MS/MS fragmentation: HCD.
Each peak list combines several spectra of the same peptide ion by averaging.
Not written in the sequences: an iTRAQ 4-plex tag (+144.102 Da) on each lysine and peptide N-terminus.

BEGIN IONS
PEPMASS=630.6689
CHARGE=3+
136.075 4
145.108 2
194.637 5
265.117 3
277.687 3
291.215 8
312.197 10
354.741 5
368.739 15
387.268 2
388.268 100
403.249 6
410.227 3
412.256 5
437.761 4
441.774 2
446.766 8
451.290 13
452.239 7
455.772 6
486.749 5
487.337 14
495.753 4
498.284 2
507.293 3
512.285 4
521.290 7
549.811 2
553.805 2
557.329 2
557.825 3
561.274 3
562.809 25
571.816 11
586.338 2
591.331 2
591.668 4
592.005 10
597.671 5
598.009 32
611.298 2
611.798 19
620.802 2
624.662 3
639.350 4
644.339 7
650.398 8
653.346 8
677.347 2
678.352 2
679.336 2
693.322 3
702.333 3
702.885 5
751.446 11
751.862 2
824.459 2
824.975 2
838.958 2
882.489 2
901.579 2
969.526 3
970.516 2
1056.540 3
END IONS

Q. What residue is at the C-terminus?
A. Lysine, written K.

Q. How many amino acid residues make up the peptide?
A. The peptide has 12 residues.

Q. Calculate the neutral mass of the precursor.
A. By the relation M = (m/z − 1.00728) × 3, M is 1888.985 Da.

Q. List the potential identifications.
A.
1. KHS[Phospho]LSSMTYVPK (98%)

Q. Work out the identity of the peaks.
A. imm. Y (136.075); whole tag (145.108); y2 2+ (194.637); int. TY (265.117); b2 2+ (277.687); y1 (291.215); b3-H3PO4 2+ (312.197); b4-H3PO4 2+ (368.739); y2 (388.268); b5-H3PO4 2+ (412.256); b5-H2O 2+ (452.239); b6-H3PO4 2+ (455.772); y3 (487.337); b6-H2O 2+ (495.753); b7-H3PO4 2+ (521.290); b7-H2O 2+ (561.274); b8-H3PO4 2+ (571.816); precursor-H3PO4 3+ (598.009); b8-H2O 2+ (611.798); b8 2+ (620.802); precursor-H2O 3+ (624.662); y4 (650.398); b9-H3PO4 2+ (653.346); b9-H2O 2+ (693.322); b9 2+ (702.333); b10-H3PO4 2+ (702.885); y5 (751.446); b10 2+ (751.862); y6 (882.489); y7 (969.526); y7 isotope (970.516); y8 (1056.540)